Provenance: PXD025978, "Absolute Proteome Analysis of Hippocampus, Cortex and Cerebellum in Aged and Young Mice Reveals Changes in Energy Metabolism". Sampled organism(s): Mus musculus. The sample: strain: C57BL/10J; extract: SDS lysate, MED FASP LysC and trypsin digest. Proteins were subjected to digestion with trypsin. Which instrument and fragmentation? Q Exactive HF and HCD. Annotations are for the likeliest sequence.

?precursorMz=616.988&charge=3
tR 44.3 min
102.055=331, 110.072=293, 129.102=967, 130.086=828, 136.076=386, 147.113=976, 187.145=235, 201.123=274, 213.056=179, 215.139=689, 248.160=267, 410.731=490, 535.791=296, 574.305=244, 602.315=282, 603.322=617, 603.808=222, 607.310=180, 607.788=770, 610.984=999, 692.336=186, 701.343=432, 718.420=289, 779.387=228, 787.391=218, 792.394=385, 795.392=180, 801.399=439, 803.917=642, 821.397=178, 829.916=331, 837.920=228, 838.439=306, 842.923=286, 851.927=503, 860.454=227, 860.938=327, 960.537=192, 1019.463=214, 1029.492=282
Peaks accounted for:
y1 +K: 147.113
y2 +T: 248.160
y7^2: 410.731
y13^2: 803.917
y14^2 +I: 860.454
b8: 1029.492
b11^2 +TRD: 701.343
b13^2 +VT: 801.399
b14^2 +T: 851.927
y1-18: 129.102
y1-17: 130.086
y13-17^2: 795.392
b11-18^2: 692.336
b13-18^2: 792.394
b14-18^2: 842.923
a1: 102.055
a2: 215.139
parent-18^3: 610.984
int VT: 201.123
Likeliest peptide: EIVERWSETRDVTTK
Probability: 0.90
Close rivals: n/a
Modified residues: none; Intensity explained: 60%; Backbone bonds with an ion: 6 of 14; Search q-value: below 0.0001; From protein: Coiled-coil domain-containing protein 43 (Ccdc43, Q9CR29); Species: Mus musculus; Observed mass: 1847.942 Da